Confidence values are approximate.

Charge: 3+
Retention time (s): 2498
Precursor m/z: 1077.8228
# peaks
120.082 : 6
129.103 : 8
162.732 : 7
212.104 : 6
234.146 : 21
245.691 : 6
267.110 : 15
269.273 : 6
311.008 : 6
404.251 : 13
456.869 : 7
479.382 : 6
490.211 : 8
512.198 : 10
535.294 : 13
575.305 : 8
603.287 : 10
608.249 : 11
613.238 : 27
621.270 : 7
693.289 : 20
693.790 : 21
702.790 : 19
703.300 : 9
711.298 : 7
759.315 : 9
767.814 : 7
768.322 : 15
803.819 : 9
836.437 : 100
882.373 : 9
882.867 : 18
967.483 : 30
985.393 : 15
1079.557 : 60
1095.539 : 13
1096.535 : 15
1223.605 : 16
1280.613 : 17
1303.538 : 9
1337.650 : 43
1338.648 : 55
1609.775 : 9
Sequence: EHGGMTPSGMTFSTMAGTIGGGAQMPGFMGISK (confidence 90%)
Chemical formula: C136H215N37O44S5
Precursor mass error: +4.3 ppm
Backbone bonds with an ion: 14 of 32
Precursor neutral mass: 3230.447 Da
Order not fixed by the main ion series: E1-H2, G3-M5, P7-M10, T11-T14, M15-I19, G22-A23, P26-F28, G30-I31, S32-K33
Ion assignments:
* 234.15 = y_2+
* 404.25 = y_4+
* 535.29 = y_5+
* 836.44 = y_8+
* 967.48 = y_9+
* 1095.54 = y_10+
* 1223.61 = y_12+
* 1280.61 = y_13+
* 1337.65 = y_14+
* 267.11 = b_2+
* 512.20 = b_5+
* 613.24 = b_6+
* 985.39 = b_10+
* 711.30 = b_14++
* 129.10 = y_1-H2O+
* 608.25 = b_12-H2O++
* 767.81 = b_15-H2O++
* 882.37 = b_18-H2O++
* 621.27 = PSGMTF internal
* 120.08 = immonium F
* 882.87 = b_18-H2O++ isotope
* 1096.54 = y_10+ isotope
* 1338.65 = y_14+ isotope

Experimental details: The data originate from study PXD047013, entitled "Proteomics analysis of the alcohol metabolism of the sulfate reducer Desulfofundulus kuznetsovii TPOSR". The sample derives from Desulfofundulus sp. TPOSR. Sample details: strain: TPOSR (DSM 110707); genome: GCF_011393055.1; material: cells; treatment: lactate (20 mM) as electron donor; time: mid-exponential phase. Peptides were generated by digestion with trypsin. Precursors were fragmented using HCD; instrument: Orbitrap Exploris 480.